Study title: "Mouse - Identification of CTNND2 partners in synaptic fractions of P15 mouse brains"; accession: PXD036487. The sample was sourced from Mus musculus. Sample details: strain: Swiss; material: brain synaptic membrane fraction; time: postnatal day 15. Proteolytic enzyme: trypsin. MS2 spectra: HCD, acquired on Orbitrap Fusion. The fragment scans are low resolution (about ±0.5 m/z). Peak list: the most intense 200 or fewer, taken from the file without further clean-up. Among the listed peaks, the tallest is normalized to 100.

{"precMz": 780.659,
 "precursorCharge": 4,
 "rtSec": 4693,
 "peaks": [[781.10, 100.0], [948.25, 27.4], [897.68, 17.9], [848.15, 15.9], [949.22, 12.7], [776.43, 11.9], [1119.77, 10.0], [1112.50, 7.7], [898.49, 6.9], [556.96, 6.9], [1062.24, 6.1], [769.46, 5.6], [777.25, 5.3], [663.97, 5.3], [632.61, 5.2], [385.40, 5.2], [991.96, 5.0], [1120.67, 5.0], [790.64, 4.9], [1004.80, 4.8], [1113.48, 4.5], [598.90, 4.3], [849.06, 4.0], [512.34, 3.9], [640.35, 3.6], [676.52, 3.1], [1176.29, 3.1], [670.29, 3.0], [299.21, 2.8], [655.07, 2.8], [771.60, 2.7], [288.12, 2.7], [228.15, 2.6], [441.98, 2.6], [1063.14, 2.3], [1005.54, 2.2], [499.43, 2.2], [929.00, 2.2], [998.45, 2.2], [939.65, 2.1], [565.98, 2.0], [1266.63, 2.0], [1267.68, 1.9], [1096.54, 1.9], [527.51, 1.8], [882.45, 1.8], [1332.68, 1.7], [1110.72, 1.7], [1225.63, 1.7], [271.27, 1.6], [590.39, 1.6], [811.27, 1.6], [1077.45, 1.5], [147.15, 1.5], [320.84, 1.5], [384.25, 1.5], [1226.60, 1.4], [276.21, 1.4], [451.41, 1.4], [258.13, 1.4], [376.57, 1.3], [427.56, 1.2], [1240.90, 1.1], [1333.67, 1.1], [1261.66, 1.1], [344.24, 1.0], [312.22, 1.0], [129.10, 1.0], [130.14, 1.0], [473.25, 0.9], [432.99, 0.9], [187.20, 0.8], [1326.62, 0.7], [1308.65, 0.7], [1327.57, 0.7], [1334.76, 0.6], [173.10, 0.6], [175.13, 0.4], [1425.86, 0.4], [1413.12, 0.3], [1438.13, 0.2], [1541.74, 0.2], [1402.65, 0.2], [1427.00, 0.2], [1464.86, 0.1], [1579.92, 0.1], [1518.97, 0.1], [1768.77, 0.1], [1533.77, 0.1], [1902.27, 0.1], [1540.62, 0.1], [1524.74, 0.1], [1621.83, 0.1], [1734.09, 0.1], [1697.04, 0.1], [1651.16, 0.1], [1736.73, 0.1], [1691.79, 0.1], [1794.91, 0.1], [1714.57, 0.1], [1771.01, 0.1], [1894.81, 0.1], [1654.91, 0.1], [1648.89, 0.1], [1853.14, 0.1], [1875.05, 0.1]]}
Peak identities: y1 +K at 147.15 | y2 +E at 276.21 | y5 +SNL at 590.39 | y11 2+ at 676.52 | y13 +LD at 1579.92 | y13 2+ at 790.64 | y13 3+ at 527.51 | y14 2+ +D at 848.15 | y14 3+ at 565.98 | y15 2+ +V at 897.68 | y15 3+ at 598.90 | y16 2+ +T at 948.25 | y16 3+ at 632.61 | y17 2+ +L at 1004.80 | y17 3+ at 670.29 | y18 2+ +D at 1062.24 | y19 2+ +D at 1119.77 | y20 2+ +L at 1176.29 | y21 2+ +E at 1240.90 | b2 +NR at 271.27 | b3 +L at 384.25 | b4 +Q at 512.34 | b5 +Q at 640.35 | b5 2+ at 320.84 | b6 +E at 769.46 | b6 2+ at 385.40 | b7 +L at 882.45 | b7 2+ at 441.98 | b8 2+ +D at 499.43 | b9 +D at 1112.50 | b9 2+ at 556.96 | b10 +L at 1225.63 | b11 +T at 1326.62 | b11 2+ at 663.97 | b20 3+ at 811.27 | b25 3+ at 991.96 | y1-H2O at 129.10 | y2-H2O at 258.13 | y19-H2O 2+ at 1110.72 | b11-H2O at 1308.65 | b11-H2O 2+ at 655.07 | p-H2O 4+ at 776.43 | b9 isotope at 1113.48 | b10 isotope at 1226.60 | b11 isotope at 1327.57
Sequence: NRLQQELDDLTVDLDHQRQIVSNLEK [0.99]
PTMs: none
Monoisotopic mass: 3118.6007 Da
Share of listed intensity explained: 52%
Bond coverage: 17 of 25
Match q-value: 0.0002
Source protein: Myosin-10 (Myh10, Q61879)
Location: 1423-1448
Taxon: Mus musculus